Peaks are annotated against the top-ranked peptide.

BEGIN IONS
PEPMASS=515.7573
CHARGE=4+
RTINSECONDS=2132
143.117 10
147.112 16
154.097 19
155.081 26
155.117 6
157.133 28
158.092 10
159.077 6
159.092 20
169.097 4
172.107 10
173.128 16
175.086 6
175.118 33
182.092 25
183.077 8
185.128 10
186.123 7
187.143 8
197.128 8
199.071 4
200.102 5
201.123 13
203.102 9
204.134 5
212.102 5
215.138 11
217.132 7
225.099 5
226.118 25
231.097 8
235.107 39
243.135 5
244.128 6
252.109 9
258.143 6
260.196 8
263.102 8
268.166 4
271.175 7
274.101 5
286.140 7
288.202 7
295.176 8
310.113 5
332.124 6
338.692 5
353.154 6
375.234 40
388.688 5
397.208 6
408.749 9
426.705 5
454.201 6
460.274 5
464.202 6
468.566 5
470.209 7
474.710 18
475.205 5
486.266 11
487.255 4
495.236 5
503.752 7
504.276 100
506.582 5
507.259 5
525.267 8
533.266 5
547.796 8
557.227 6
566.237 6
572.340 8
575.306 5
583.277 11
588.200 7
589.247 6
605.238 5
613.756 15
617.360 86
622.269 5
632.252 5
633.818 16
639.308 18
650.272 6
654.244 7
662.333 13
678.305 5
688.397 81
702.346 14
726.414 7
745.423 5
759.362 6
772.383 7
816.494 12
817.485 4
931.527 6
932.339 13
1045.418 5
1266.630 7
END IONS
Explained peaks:
  157.133 int. AL-CO
  158.092 y1-NH3
  172.107 a2
  173.128 int. SL-CO
  175.118 y1
  182.092 b2-H2O
  183.077 b2-NH3
  185.128 int. AL
  187.143 int. LT-CO
  197.128 int. LT-H2O
  200.102 b2
  201.123 int. SL
  203.102 int. TE-CO
  215.138 int. LT
  231.097 int. TE
  243.135 int. IE
  244.128 y4-NH3(2+)
  252.109 int. NH
  271.175 y2-NH3
  288.202 y2
  295.176 b3-H2O
  310.113 int. HGD
  375.234 y3
  388.688 b7-H2O(2+)
  397.208 b4-NH3
  408.749 y7(2+)
  468.566 y12(3+)
  474.710 b9-H2O(2+)
  475.205 b9-NH3(2+)
  486.266 y4-H2O
  487.255 y4-NH3
  504.276 y4
  506.582 y13(3+)
  525.267 b5-H2O
  547.796 y9(2+)
  583.277 y15(3+)
  613.756 b11-H2O(2+)
  617.360 y5
  633.818 y11(2+)
  639.308 b6-H2O
  688.397 y6
  702.346 y12(2+)
  759.362 y13(2+)
  816.494 y7
  931.527 y8
  1266.630 y11
Possible identities:
- QALTENHGDYDKAIESLR (99%)
Intensity explained: 63%; Cleavages seen: 14 of 17; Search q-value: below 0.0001; Species: Phaeodactylum tricornutum; Order taken from the database: Q1-A2, T4-E5, G8-D9

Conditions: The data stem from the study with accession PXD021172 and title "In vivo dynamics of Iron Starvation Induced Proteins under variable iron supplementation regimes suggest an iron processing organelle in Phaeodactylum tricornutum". Taxon: Phaeodactylum tricornutum. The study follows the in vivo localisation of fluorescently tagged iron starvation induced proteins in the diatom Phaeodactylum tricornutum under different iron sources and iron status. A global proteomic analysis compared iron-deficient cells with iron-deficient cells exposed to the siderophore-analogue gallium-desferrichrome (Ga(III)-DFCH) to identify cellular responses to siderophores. Conditions of this sample: material: cells. Protease used: trypsin. Instrument = Q Exactive Plus.